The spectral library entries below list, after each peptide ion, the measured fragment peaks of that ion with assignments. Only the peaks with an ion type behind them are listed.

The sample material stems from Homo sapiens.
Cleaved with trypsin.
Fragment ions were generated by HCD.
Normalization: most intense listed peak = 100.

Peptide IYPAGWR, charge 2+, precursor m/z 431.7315
136.076/45 [imm. Y]
141.102/8 [internal-PA-28]
158.092/2 [y1-17]
159.091/2 [imm. W]
169.097/4 [internal-PA]
175.119/10 [y1]
216.113/1 [internal-GW-28]
226.118/5 [internal-PAG]
244.108/4 [internal-GW]
249.159/37 [a2]
277.154/3 [b2]
293.658/32 [y5^2]
315.145/1 [internal-AGW]
344.171/3 [y2-17]
361.199/1 [y2]
401.193/3 [y3-17]
412.196/3 [internal-PAGW]
418.219/21 [y3]
472.230/2 [y4-17]
489.256/45 [y4]
569.282/8 [y5-17]
586.309/100 [y5]
749.372/5 [y6]
Posterior probability: 99%

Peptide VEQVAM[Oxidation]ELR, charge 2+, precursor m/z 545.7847
175.120/53 [y1]
201.124/100 [a2]
229.119/53 [b2]
288.204/47 [y2]
339.166/12 [b3-18]
357.177/25 [b3]
417.248/14 [y3]
500.282/14 [y4-64]
564.283/18 [y4]
571.324/72 [y5-64]
635.319/79 [y5]
670.393/51 [y6-64]
734.387/43 [y6]
798.451/58 [y7-64]
862.444/40 [y7]
Posterior probability: 99%

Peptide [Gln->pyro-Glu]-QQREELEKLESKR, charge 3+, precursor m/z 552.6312
175.120/55 [y1]
215.140/8 [internal-EL-28]
216.136/8 [internal-SK]
243.135/7 [internal-EL]
316.692/7 [y5^2]
373.223/7 [y3-17]
380.740/14 [y6^2]
390.248/48 [y3]
396.200/10 [b3]
436.254/8 [y7-18^2]
501.282/13 [y4-18]
501.806/7 [y8^2]
519.292/78 [y4]
525.243/16 [b4]
546.630/7 [prec-18^3]
560.298/22 [b9-18^2]
569.304/15 [b9^2]
626.292/19 [a5]
632.376/100 [y5]
654.288/78 [b5]
739.378/8 [a6]
760.471/25 [y6]
767.371/55 [b6]
868.421/22 [a7]
889.513/9 [y7]
896.416/80 [b7]
1024.504/15 [b8]
Posterior probability: 99%